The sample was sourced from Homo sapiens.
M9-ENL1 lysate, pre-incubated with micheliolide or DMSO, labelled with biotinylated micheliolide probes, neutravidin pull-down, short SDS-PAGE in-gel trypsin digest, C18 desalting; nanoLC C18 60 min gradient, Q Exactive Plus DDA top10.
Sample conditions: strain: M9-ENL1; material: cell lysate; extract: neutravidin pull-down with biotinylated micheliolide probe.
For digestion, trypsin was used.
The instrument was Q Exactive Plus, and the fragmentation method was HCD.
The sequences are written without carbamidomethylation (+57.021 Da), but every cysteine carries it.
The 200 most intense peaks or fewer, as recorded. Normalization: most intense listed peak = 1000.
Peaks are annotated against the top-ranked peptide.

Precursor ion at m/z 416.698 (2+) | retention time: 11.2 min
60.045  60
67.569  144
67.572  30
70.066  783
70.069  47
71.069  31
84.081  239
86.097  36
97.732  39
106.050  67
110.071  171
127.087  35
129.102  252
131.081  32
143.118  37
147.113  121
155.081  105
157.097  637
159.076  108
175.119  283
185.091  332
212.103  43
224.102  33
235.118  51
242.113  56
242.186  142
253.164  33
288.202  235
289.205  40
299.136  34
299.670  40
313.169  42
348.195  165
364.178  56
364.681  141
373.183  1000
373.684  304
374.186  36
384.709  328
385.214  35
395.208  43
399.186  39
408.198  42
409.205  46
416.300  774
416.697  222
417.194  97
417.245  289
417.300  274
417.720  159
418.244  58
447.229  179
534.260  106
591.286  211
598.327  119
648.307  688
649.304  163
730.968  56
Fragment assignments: y9 2+ 373.183, P immonium 70.066, y8 648.307, a2 157.097, b2 185.091, y9 2+ isotope 373.684, y1 175.119, precursor 2+ 416.697, y7 591.286, y5 447.229, int. AS 159.076, y6 534.260, int. PG 155.081, a1 60.045, b3 242.113, y9-H2O 2+ 364.178, int. PGG 212.103, y9 2+ 2nd isotope 374.186, int. PG-CO 127.087, b4 299.136, b3-H2O 224.102, int. AS-CO 131.081, P immonium isotope 71.069
Suggested sequence: SPGGSGGASR [secure, 99%]
Intensity explained: 54% | Bonds covered: 6 of 9 | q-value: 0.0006 | Observed mass: 831.381 Da | Order taken from the database: G6-S9